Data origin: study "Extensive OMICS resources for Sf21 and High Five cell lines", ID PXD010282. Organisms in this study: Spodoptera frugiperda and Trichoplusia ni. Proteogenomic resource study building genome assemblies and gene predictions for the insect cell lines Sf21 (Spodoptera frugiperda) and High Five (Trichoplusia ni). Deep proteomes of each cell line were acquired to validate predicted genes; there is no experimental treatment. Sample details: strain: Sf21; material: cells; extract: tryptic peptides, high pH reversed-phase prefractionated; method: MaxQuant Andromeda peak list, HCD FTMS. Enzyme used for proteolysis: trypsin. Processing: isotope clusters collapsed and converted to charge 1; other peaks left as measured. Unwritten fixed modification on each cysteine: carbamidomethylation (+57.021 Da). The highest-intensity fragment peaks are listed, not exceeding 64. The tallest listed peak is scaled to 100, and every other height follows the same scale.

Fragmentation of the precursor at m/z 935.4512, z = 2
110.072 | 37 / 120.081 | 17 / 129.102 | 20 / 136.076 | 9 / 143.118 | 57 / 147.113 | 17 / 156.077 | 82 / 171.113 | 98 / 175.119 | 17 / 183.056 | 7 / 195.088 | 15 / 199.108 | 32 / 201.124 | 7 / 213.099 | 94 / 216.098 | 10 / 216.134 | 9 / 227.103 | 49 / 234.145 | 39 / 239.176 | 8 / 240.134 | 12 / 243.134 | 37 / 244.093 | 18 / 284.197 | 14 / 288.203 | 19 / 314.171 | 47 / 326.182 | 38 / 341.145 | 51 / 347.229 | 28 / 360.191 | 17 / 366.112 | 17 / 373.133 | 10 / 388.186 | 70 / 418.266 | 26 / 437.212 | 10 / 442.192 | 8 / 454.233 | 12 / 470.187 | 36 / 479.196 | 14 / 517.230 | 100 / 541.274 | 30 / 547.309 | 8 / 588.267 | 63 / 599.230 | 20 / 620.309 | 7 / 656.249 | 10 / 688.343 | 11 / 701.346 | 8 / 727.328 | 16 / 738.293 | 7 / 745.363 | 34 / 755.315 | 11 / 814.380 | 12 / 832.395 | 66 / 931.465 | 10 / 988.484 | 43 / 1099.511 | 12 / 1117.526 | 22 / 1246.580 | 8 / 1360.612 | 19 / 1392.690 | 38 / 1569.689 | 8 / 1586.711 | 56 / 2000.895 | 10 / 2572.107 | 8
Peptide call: AVLPENEEGVSGFSQIGH
Reliability: confident, 99%
Molecular formula: C81H124N22O29 | Calculated mass: 1868.8905 Da | Matched intensity: 60% | Bond coverage: 14 of 17 | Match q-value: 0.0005 | Peptide ends: one end was not made by the enzyme | Residues the ladder does not order: A1-V2, P4-E5, S14-Q15
Fragment ions:
110.072,imm. H
120.081,imm. F
143.118,a2
156.077,y1
171.113,b2
195.088,y2-H2O
199.108,int PE-CO
213.099,y2
216.098,int SQ
227.103,int PE
244.093,int EN
284.197,b3
326.182,y3
341.145,int PEN
373.133,int ENE
437.212,y4-NH3
454.233,int LPEN
470.187,int PENE
541.274,y5
599.230,int PENEE
656.249,int PENEEG
688.343,y6
745.363,y7
814.380,y8-H2O
832.395,y8
931.465,y9
988.484,y10
1099.511,y11-H2O
1117.526,y11
1246.580,y12
1360.612,y13
1569.689,y15-NH3
1586.711,y15